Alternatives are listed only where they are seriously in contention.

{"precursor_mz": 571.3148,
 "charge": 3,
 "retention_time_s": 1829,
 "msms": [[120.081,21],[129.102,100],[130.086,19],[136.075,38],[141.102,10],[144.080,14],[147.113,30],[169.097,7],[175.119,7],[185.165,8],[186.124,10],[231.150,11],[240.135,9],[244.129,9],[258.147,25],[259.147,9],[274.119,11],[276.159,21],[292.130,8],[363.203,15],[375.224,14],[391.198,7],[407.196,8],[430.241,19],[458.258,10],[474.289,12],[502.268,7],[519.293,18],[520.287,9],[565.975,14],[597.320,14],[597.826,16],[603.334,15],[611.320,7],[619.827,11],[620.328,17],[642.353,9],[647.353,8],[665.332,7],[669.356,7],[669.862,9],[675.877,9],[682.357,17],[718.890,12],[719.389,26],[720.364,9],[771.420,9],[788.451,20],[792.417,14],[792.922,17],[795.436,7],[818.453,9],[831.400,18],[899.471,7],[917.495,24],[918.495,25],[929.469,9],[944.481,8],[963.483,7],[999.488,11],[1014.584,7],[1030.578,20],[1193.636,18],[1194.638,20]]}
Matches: {"KFSGVYLEK[Carbamidomethyl]EVVEK": "very likely, 90%"}
Formula: C79H126N18O24 | Calculated monoisotopic mass: 1710.9192 Da | Precursor error: +1.9 ppm | Matched intensity: 73% | Bonds covered: 11 of 13 | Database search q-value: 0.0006 | Species: Mus musculus | Observed mass: 1710.923 Da | Order taken from the database: F2-S3, G4-V5
Annotated peaks:
- y1-H2O+, 129.102
- Imm-Y, 136.075
- y1+, 147.113
- y7+ M+1, 918.495
- y2-H2O+, 258.147
- y7+, 917.495
- y2+, 276.159
- Imm-F, 120.081
- y9+ M+1, 1194.638
- y8+, 1030.578
- y6+, 788.451
- y1-NH3+, 130.086
- b5+, 519.293
- y9+, 1193.636
- b6+, 682.357
- y13++ M+1, 792.922
- b10++ M+1, 620.328
- y9++ M+1, 597.826
- y5+, 603.334
- b3+, 363.203
- y3+, 375.224
- y9++, 597.320
- y13++, 792.417
- b12++, 718.890
- y4+, 474.289
- b10++, 619.827
- internal FSG-H2O, 274.119
- y6-NH3+, 771.420
- internal SGV, 244.129
- b11++ M+1, 669.862
- b2-NH3+, 259.147
- internal SGVY, 407.196
- internal FSG, 292.130
- internal FSGV, 391.198
- b5-NH3+, 502.268
- b10-NH3++, 611.320
- b11++, 669.356
- b6-NH3+, 665.332
- b7+, 795.436
- y7-H2O+, 899.471

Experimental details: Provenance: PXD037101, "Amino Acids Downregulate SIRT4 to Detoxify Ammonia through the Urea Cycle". Sample: Mus musculus. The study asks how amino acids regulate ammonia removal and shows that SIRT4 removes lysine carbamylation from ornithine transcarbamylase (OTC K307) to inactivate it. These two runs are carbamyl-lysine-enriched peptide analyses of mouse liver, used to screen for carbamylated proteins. Sample conditions: material: liver; extract: carbamyl-lysine peptide immunoenrichment. The enzyme used for digestion was trypsin. The mass spectrometer used was Orbitrap Fusion Lumos, with HCD as the fragmentation method.